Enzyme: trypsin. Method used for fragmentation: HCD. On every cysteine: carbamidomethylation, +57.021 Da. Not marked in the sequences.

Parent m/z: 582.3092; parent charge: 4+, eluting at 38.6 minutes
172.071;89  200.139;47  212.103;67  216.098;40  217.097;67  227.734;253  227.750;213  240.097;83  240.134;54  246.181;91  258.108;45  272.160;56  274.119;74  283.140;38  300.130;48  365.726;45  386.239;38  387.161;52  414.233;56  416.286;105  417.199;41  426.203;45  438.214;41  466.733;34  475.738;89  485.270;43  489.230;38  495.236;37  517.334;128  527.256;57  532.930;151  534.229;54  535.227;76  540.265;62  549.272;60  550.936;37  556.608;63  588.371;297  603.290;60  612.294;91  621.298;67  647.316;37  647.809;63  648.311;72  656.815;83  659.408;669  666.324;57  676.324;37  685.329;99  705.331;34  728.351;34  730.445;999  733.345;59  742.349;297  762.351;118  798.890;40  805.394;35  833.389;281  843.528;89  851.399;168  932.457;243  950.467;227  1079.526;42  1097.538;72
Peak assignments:
mz,ion
172.071,GN internal
216.098,SGA internal
240.097,b2-H2O
246.181,y2
258.108,b2
272.160,TGL internal
300.130,GAGN internal
365.726,y8++
416.286,y4
417.199,b9-H2O++
426.203,b9++
466.733,b10-H2O++
475.738,b10++
517.334,y5
535.227,b5-H2O
540.265,b11-H2O++
549.272,b11++
588.371,y6
612.294,b13-H2O++
621.298,b13++
647.809,b14-H2O++
648.311,b6-H2O
656.815,b14++
659.408,y7
666.324,b6
676.324,b15-H2O++
685.329,b15++
705.331,b7-H2O
730.445,y8
733.345,b16-H2O++
742.349,b16++
762.351,b8-H2O
798.890,b17++
833.389,b9-H2O
843.528,y9
851.399,b9
932.457,b10-H2O
950.467,b10
1079.526,b11-H2O
1097.538,b11
Putative peptide: EQASHLGGAVFSGAGNIAAATGLVK
Certainty: very high
Not ruled out: -
Molecular formula: C101H164N30O33
Calculated mass: 2325.2077 Da
Explained intensity: 76%
Backbone bonds with an ion: 15 of 24
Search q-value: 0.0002
Observed mass: 2325.208 Da
Order not fixed by the main ion series: E1-Q2, A3-L6, G7-A9, S12-G13, G22-L23, V24-K25